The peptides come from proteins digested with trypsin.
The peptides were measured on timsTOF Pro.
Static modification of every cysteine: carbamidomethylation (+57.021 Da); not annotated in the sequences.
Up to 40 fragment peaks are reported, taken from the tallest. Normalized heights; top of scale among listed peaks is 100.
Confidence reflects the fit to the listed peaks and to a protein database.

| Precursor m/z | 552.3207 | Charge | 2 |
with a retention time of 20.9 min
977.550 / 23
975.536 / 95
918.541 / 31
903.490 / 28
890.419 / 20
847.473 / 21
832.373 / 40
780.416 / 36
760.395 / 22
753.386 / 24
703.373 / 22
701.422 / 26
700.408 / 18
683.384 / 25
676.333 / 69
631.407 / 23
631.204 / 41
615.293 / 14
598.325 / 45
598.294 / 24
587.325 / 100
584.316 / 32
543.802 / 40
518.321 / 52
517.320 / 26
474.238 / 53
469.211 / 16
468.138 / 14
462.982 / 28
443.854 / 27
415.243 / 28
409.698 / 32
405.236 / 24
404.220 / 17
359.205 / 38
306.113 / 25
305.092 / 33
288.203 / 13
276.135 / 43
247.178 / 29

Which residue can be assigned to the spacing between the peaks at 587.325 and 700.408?
Difference 113.083, in line with leucine or isoleucine (L/I) (residue mass 113.084).

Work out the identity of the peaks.
ion	m/z
y(4)	474.238
y(5) +I	587.325
y(6) +L	700.408
y(7) +F	847.473
y(9) +GA	975.536
b(5)	517.320
y(6)-NH3	683.384
parent-NH3^2	543.802
internal GAF	276.135

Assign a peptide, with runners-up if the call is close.
KGAFLINNAR
Confidence: 99%

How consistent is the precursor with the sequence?
The computed m/z is 552.3196; the error is therefore +1.9 ppm.

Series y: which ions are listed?
y4, y5, y6, y7 and y9.

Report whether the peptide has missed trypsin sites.
1, located after K1.